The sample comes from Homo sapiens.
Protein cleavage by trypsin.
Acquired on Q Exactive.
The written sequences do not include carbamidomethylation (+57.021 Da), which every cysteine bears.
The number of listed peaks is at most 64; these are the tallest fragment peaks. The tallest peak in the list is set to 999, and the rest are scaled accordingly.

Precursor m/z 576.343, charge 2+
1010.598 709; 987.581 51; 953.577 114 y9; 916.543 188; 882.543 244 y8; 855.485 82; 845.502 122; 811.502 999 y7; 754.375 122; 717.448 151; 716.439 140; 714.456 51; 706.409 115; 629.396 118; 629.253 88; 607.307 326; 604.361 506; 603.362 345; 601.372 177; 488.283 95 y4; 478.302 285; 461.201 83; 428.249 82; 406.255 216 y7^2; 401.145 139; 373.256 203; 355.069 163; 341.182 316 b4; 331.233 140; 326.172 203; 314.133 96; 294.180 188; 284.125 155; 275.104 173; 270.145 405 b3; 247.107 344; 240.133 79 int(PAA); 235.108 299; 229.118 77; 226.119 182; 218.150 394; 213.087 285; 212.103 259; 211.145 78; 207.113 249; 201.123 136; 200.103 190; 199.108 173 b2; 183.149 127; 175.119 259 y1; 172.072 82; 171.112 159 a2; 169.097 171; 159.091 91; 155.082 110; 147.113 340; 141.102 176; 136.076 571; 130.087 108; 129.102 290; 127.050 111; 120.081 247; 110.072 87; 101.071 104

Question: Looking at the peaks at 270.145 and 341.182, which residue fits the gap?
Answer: The step is 71.037; alanine (A) has residue mass 71.037 and matches it.

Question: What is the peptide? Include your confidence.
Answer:
- TPAALIPEALR: very high

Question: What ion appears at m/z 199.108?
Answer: That's b2 at m/z 199.108, in other words the first 2 residues (TP), charge 1+.

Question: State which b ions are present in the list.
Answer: b2, b3 and b4.

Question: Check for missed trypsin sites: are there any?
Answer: The peptide contains none.